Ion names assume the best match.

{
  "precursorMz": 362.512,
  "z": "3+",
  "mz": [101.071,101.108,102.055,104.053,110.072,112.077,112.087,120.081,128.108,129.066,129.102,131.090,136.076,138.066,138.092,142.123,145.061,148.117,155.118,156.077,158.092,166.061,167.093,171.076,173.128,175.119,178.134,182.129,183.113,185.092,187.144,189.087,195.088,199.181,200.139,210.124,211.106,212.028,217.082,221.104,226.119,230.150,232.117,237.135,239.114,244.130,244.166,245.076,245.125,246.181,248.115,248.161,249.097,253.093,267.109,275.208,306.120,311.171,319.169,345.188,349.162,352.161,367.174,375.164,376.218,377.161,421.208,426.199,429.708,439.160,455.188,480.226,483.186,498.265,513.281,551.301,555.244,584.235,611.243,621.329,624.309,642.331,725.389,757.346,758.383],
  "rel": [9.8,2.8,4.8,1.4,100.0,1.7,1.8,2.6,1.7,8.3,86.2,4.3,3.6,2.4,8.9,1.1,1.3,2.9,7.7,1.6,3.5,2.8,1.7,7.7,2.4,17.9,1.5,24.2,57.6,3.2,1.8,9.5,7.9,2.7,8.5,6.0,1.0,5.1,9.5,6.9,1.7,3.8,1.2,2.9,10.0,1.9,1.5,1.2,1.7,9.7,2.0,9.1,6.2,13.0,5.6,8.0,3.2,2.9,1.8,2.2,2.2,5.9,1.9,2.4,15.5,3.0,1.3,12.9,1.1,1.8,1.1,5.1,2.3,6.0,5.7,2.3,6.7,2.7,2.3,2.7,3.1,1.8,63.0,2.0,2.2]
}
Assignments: 248.161 is y2+, 376.218 is y4+, 513.281 is y5+, 642.331 is y6+, 757.346 is y7+, 429.708 is y8++, 129.102 is y1-H2O+, 230.150 is y2-H2O+, 624.309 is y6-H2O+, 210.124 is b2-H2O+, 211.106 is b2-NH3+, 311.171 is b3-H2O+, 426.199 is b4-H2O+, 555.244 is b5-H2O+, 375.164 is b7-H2O++, 101.071 is a1+, 200.139 is a2+, 367.174 is int. HGAT, 439.160 is int. DEHG, 483.186 is int. TDEH, 101.108 is imm K, 102.055 is imm E, 110.072 is imm H
Putative peptide: QVTDEHGATK
Conf.: 99%
Not ruled out: none
Chemical formula: C44H72N14O18
Calculated mass: 1084.5149 Da
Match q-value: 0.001
Taxon: Bacillus subtilis
Neutral mass: 1084.514 Da

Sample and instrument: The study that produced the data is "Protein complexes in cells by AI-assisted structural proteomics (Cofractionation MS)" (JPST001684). The sample under study is from Bacillus subtilis subsp. subtilis str. 168. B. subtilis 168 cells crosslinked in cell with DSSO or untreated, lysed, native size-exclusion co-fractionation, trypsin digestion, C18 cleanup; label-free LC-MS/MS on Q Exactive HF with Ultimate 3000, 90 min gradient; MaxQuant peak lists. Experimental condition: strain: 168. Digest: trypsin.